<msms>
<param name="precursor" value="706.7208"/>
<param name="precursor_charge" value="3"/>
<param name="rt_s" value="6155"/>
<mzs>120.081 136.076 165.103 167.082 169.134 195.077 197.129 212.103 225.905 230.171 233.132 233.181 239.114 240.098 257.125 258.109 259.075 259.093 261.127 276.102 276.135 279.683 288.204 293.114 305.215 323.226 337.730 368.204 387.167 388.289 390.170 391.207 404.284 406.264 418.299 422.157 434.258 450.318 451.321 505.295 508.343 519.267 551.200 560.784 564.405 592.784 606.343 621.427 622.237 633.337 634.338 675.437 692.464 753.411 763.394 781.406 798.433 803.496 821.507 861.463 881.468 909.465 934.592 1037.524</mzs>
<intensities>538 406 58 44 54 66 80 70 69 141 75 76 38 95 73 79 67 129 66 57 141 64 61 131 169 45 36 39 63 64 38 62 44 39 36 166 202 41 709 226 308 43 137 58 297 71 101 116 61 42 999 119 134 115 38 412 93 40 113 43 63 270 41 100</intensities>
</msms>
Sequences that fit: {"[+304.2071]-EAEFQQM[+15.9949]LEQLK[+304.2071]": "firm, 99%"}
PTMs: a TMTpro tag on the N-terminus, oxidation on M7 and a TMTpro tag on K12 | Theoretical neutral mass: 2117.1324 Da | Explained intensity: 64% | Bonds covered: 11 of 11 | Measured neutral mass: 2117.141 Da | Order not shown by the fragments: none
Fragment ions: 451.321 y1, 564.405 y2, 692.464 y3, 821.507 y4, 934.592 y5, 434.258 b1, 505.295 b2, 634.338 b3, 781.406 b4, 909.465 b5, 1037.524 b6, 675.437 y3-NH3, 803.496 y4-H2O, 798.433 y10-H2O(2+), 763.394 b4-H2O, 406.264 a1, 606.343 a3, 753.411 a4, 881.468 a5, 233.132 M[+15.9949]L-CO internal, 240.098 EQ-H2O internal, 257.125 QQ internal, 258.109 EQ internal, 261.127 M[+15.9949]L internal, 276.102 QM[+15.9949] internal, 276.135 FQ internal, 390.170 M[+15.9949]LE internal, 120.081 imm F, 305.215 tag ion

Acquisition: Organism: Rattus norvegicus. Recorded for this sample: material: whole brain. Proteolytic enzyme: trypsin. Acquisition details: instrument Orbitrap Fusion, fragmentation HCD.